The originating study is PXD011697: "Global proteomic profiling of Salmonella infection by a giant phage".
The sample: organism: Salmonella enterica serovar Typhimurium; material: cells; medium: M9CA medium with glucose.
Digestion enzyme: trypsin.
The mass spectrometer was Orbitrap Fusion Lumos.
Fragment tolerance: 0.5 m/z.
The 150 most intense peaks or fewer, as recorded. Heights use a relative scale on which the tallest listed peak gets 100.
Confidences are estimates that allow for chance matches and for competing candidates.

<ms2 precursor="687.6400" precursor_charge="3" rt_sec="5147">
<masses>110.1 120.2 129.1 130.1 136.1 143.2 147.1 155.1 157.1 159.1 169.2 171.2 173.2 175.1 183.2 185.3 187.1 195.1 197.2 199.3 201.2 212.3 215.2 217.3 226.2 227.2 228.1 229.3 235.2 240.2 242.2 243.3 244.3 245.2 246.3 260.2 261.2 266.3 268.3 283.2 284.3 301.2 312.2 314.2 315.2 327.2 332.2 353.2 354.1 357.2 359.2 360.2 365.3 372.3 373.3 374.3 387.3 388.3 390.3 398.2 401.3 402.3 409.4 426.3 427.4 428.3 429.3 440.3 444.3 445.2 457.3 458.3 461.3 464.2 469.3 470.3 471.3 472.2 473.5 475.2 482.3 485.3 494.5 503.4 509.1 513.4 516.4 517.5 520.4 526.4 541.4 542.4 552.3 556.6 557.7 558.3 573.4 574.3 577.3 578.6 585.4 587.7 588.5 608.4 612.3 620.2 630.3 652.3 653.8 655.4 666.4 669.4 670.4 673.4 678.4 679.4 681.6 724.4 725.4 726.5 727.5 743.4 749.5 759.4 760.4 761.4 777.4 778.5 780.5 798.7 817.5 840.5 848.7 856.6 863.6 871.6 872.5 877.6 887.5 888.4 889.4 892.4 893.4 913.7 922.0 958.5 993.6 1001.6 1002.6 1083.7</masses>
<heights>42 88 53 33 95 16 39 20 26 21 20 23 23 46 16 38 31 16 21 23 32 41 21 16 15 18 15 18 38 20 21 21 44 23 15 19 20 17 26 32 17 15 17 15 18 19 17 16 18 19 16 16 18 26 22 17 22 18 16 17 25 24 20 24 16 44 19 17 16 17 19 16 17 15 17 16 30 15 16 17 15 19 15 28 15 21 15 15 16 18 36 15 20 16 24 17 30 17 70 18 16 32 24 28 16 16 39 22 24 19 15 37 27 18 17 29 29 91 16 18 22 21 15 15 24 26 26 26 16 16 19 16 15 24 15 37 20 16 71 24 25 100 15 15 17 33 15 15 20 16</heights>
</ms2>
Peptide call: HGAC[Carbamidomethyl]FGFDPNAYFGTMIR
How sure: very high
Alternative assignments: none in contention
Modified residues: carbamidomethylation on C4; Formula: C93H129N25O25S2; Error: -2.5 ppm; Explained intensity: 27%; Bonds covered: 11 of 17; Stretches of unproven order: H1-G2, A3-C4, F5-G6, P9-N10, T15-I17
Peak assignments: Imm-H at 110.1, Imm-F at 120.2, Imm-Y at 136.1, y1-H2O at 157.1, y1 at 175.1, b2 at 195.1, y3-H2O at 401.3, b4 at 426.3, y4 at 520.4, b10^2 at 552.3, y5 at 577.3, y10^2 at 585.4, b11^2 at 587.7, b6 at 630.3, b12^2 at 669.4, y6 at 724.4, y6 13C at 725.4, b7-H2O at 759.4, b7 at 777.4, y7 at 887.5, y7 13C at 888.4, b8 at 892.4, b8 13C at 893.4, y8 at 958.5